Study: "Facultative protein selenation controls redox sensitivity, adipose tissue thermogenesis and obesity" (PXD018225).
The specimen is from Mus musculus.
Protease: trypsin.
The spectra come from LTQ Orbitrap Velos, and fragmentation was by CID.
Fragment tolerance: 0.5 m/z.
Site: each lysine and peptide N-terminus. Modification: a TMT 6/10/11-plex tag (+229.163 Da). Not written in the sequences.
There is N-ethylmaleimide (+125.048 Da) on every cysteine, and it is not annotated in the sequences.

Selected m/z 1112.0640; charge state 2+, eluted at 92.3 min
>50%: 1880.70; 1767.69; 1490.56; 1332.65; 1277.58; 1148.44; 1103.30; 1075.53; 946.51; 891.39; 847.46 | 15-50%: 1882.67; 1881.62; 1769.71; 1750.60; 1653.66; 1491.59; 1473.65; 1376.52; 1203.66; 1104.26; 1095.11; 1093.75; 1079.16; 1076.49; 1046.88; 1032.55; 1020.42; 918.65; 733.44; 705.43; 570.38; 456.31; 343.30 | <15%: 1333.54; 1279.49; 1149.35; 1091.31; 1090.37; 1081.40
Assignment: IINYNVEQECNNFLR [secure, 99%]
Calculated monoisotopic mass: 2222.0993 Da
Explained intensity: 82%
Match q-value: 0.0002
Fragment ions: 1880.70 is y14+, 1767.69 is y13+, 1103.30 is prec-H2O++, 1490.56 is y11+, 1148.44 is y8+, 1075.53 is b7+, 847.46 is b5+, 946.51 is b6+, 1277.58 is y9+, 1332.65 is b9+, 891.39 is y6+, 1653.66 is y12+, 733.44 is b4+, 570.38 is b3+, 1376.52 is y10+, 456.31 is b2+, 705.43 is a4+, 1881.62 is y14+ iso1, 1020.42 is y7+, 1203.66 is b8+, 1076.49 is b7+ iso1, 343.30 is b1+, 1491.59 is y11+ iso1, 918.65 is a6+, 1473.65 is y11-NH3+, 1333.54 is b9+ iso1, 1149.35 is y8+ iso1